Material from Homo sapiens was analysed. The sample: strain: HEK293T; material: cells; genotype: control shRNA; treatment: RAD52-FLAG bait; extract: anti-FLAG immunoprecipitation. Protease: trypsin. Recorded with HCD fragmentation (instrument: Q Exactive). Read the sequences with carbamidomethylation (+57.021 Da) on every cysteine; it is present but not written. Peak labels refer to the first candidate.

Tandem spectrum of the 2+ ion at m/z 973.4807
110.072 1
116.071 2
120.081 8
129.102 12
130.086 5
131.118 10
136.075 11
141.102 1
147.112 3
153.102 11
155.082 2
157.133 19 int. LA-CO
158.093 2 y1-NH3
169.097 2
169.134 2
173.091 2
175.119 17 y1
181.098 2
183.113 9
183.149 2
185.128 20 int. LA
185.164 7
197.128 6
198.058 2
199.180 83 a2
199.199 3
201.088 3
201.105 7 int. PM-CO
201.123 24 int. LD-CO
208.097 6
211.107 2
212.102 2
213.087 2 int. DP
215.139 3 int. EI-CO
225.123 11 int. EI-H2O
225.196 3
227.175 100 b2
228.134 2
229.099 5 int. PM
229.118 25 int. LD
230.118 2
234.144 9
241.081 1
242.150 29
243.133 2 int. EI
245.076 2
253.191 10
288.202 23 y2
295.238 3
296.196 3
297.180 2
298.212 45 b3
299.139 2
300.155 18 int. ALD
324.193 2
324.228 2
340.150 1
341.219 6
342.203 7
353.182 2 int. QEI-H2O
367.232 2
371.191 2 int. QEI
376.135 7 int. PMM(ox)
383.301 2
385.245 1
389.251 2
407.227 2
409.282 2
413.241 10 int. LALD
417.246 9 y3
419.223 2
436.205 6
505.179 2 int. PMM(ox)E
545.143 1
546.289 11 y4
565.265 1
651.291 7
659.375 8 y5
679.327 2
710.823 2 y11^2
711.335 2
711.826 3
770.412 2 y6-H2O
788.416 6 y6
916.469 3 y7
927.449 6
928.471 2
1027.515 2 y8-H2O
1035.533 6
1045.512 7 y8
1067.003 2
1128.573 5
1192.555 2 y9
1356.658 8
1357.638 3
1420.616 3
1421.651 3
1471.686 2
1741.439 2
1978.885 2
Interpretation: LLALDPMM(ox)EQEIEEIR (highly likely); LLALDPM(ox)MEQEIEEIR (less likely)
Same sequence; the site is what is uncertain.
Modified residues: oxidation on M8
Molecular formula: C83H140N20O29S2
Precursor error: -3.5 ppm
Explained intensity: 63%
Source protein: Serine/threonine-protein kinase 4 (STK4, Q13043)
Protein positions: 448-463
Observed mass: 1944.947 Da
Order not shown by the fragments: L4-D5, P6-M7